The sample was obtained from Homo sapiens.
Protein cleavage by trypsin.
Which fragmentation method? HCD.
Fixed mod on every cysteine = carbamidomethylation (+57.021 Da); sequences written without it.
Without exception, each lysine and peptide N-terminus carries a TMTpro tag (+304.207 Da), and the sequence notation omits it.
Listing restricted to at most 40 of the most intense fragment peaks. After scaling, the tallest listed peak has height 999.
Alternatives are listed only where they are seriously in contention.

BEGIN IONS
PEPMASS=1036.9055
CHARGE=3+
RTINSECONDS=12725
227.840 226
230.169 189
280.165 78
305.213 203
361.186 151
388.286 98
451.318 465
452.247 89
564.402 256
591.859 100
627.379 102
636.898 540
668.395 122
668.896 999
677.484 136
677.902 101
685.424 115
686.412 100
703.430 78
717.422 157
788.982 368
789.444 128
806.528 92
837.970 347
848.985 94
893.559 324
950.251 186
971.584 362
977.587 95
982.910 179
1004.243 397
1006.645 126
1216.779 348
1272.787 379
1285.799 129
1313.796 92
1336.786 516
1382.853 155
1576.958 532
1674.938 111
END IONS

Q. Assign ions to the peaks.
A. 451.318 = y1 +K | 564.402 = y2 +L | 677.484 = y3 +L | 806.528 = y4 +E | 893.559 = y5 +S | 1006.645 = y6 +L | 1216.779 = y8 +PL | 789.444 = y11++ +PPS(ph) | 1674.938 = y12 +P | 837.970 = y12++ | 452.247 = b1 +M(ox) | 591.859 = b5++ | 627.379 = b6++ +A | 1285.799 = y9-H3PO4 | 1382.853 = y10-H3PO4 | 1576.958 = y12-H3PO4 | 788.982 = y12-H3PO4++ | 686.412 = b4-CH4SO | 1336.786 = b7-H3PO4 | 668.896 = b7-H3PO4++ | 717.422 = b8-H3PO4++ | 1004.243 = precursor-H3PO4+++ | 305.213 = tag ion

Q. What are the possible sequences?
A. M(ox)LGQKAT(ph)PPPS(ph)PLLSELLK
Assignment confidence: 99%
Alternatives: none

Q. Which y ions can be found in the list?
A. y1, y2, y3, y4, y5, y6, y8, y11 and y12.

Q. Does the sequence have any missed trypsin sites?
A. 1; cleavage was missed after K5.

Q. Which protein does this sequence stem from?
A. Isoform 2 of Bromodomain-containing protein 8 (BRD8, Q9H0E9-2), residues 258 to 276 (shared; other genes: 2).